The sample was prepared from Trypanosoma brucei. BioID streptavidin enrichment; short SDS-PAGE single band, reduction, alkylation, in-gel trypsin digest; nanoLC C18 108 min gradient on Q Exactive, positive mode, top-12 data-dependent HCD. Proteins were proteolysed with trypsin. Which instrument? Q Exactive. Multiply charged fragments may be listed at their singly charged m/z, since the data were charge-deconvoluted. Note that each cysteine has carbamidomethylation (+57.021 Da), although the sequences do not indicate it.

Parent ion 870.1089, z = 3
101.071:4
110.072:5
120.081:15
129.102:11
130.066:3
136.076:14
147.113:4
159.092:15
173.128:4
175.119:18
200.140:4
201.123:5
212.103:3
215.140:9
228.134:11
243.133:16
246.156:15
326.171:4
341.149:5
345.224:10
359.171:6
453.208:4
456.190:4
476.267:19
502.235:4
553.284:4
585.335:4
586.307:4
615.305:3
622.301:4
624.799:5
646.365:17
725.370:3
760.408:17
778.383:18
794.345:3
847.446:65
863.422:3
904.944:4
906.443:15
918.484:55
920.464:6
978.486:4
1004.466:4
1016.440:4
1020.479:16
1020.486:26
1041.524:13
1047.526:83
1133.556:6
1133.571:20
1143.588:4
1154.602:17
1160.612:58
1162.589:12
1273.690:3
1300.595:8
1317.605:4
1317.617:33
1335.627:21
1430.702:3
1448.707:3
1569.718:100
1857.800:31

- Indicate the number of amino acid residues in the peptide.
  Residues: 24.

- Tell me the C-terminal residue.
  Residue: arginine (R).

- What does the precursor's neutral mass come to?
  That works out to 2607.305 Da: (m/z − 1.00728) × 3.

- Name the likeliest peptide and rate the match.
  IENHQGVQNIDSIIEASNGIMVAR (prob. 0.99)

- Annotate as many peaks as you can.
  immonium Q at 101.071, immonium H at 110.072, internal SI-28 at 173.128, y1 at 175.119, internal VQ-28 at 200.140, internal SI at 201.123, a2 at 215.140, internal VQ at 228.134, b2 at 243.133, y2 at 246.156, y3 at 345.224, y4 at 476.267, b9-17^2 at 502.235, b5 at 622.301, b11^2 at 624.799, y6 at 646.365, y7 at 760.408, b7 at 778.383, y8 at 847.446, b8 at 906.443, y9 at 918.484, b9 at 1020.486, y10 at 1047.526, b10 at 1133.571, y11-17 at 1143.588, y11 at 1160.612, y12 at 1273.690, b12-18 at 1317.617, b12 at 1335.627, b13-18 at 1430.702, b13 at 1448.707

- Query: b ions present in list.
  b2, b5, b7, b8, b9, b10, b11, b12 and b13.

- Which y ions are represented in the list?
  y1, y2, y3, y4, y6, y7, y8, y9, y10, y11 and y12.

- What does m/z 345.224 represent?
  The ion y3 accounts for m/z 345.224: the last 3 residues (VAR), charge 1+.

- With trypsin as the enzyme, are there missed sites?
  Missed sites: 0.